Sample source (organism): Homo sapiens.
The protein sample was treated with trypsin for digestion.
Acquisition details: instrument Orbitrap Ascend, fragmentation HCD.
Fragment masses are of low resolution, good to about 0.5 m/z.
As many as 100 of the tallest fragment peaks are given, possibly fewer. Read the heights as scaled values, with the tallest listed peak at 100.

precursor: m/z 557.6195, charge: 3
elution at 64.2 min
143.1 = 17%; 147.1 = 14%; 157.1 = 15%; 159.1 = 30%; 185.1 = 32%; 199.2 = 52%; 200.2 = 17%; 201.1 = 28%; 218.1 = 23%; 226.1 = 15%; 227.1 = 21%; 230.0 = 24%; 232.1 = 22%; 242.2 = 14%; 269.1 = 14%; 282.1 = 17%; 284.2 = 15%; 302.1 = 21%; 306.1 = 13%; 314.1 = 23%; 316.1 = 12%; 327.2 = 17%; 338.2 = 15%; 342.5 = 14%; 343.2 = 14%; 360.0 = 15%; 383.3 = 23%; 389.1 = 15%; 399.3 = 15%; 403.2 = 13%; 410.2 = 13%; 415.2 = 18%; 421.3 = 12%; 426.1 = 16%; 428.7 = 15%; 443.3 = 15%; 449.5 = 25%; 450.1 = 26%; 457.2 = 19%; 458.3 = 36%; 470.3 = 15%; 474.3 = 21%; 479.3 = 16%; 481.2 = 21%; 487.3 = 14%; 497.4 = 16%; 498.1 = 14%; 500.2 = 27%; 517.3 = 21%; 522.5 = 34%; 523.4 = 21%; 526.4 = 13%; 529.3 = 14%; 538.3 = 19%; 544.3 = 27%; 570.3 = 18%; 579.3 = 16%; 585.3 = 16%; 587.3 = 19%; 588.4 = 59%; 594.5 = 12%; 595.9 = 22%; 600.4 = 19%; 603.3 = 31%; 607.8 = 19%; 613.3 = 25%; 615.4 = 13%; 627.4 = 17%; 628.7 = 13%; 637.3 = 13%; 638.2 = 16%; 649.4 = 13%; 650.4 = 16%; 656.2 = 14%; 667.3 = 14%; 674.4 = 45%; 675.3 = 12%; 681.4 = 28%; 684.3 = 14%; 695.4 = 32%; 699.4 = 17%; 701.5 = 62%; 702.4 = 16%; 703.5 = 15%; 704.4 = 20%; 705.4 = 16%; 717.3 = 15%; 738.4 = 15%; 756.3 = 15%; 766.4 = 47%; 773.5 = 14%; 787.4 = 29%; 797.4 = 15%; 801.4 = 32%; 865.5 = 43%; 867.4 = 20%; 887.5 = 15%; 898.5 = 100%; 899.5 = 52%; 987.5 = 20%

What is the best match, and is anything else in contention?
- NQEQLAAELAEFTAK(+8), probability 99%

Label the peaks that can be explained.
ion	m/z
y2	226.1
y3	327.2
y4	474.3
b4	500.2
y5-H2O or a5	585.3
y5	603.3
b5	613.3
y12^2	650.4
b6-NH3	667.3
y6	674.4
y6+i	675.3
b6	684.3
y7	787.4
y9	987.5

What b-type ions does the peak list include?
b4, b5 and b6.

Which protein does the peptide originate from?
Radixin (RDX, P35241), residues 413 to 427.

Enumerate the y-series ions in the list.
y2, y3, y4, y5, y6, y7, y9 and y12.

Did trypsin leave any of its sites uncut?
No site was missed.